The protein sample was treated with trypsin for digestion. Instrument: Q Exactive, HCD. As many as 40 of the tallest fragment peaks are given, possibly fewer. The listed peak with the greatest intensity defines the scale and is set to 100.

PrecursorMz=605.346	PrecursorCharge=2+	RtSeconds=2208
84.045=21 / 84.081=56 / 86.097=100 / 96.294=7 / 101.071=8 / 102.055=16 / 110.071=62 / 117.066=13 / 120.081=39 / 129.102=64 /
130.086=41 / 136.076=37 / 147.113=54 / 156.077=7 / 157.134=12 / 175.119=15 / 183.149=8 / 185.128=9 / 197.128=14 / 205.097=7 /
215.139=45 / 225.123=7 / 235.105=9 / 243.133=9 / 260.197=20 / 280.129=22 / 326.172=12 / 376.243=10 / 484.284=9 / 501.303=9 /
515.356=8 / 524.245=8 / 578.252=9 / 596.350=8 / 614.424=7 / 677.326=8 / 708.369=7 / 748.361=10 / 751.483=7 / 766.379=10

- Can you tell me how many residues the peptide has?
  Residue count: 11.

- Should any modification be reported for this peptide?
  No reportable modification.

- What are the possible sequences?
  #1 ELSEHVALALK - 99%

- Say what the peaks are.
  * 147.113 = y1+
* 260.197 = y2+
* 515.356 = y5+
* 614.424 = y6+
* 751.483 = y7+
* 376.243 = y7++
* 484.284 = y9++
* 243.133 = b2+
* 766.379 = b7+
* 129.102 = y1-H2O+
* 130.086 = y1-NH3+
* 225.123 = b2-H2O+
* 578.252 = b5-H2O+
* 677.326 = b6-H2O+
* 748.361 = b7-H2O+
* 102.055 = a1+
* 215.139 = a2+
* 157.134 = int. AL-CO
* 185.128 = int. AL
* 84.045 = imm E-H2O
* 84.081 = imm K-NH3
* 86.097 = imm L/I
* 110.071 = imm H